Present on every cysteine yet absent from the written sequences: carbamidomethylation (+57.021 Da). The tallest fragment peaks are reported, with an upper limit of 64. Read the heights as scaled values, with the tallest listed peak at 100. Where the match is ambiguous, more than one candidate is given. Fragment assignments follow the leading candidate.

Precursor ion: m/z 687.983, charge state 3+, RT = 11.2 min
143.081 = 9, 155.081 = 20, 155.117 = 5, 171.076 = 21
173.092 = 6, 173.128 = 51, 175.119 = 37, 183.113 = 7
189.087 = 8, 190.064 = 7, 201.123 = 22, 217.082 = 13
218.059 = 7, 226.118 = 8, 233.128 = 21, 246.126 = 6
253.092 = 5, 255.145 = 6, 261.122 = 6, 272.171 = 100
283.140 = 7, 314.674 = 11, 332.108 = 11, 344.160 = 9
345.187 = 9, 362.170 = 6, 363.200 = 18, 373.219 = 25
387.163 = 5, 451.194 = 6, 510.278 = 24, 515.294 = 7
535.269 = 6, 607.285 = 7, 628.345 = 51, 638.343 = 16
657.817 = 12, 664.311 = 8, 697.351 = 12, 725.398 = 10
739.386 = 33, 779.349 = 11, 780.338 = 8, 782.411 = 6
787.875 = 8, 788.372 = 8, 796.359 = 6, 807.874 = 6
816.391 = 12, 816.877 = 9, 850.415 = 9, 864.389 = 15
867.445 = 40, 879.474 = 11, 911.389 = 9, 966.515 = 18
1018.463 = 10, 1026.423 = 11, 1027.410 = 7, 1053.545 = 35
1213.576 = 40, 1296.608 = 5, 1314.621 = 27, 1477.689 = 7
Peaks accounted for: 272.171 [y2], 173.128 [a2], 1213.576 [y10], 867.445 [y7], 175.119 [y1], 1053.545 [y9], 739.386 [y6], 1314.621 [y11], 373.219 [y3], 510.278 [y4], 201.123 [b2], 233.128 [int PY-CO], 155.081 [int GP], 966.515 [y8], 638.343 [y5], 217.082 [int TD], 657.817 [y11²⁺], 816.391 [y14²⁺], 332.108 [int TDD], 344.160 [int PYT-H2O], 850.415 [y7-NH3], 788.372 [y13²⁺ 13C], 787.875 [y13²⁺], 189.087 [int TD-CO], 183.113 [b2-H2O], 607.285 [y10²⁺], 1477.689 [y12], 255.145 [y2-NH3], 807.874 [y14-NH3²⁺], 362.170 [int PYT], 261.122 [int PY], 1296.608 [y11-H2O]
Possible sequences:
  VTDDGPYTCSVQTQHTPR [0.99]
PTMs: only the fixed ones; Elemental formula: C85H132N26O32S; Calculated monoisotopic mass: 2060.9222 Da; Matched intensity: 67%; Cleavages seen: 15 of 17; Source protein: Neuronal growth regulator 1 (NEGR1, Q7Z3B1); Organism: Homo sapiens; Termini: one end was not made by the enzyme; Order not fixed by the main ion series: V1-T2

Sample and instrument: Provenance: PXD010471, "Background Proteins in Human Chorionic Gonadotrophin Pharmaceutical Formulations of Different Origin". Material from Homo sapiens was analysed. The proteins were cleaved with trypsin. How were the spectra acquired? On Q Exactive, using HCD.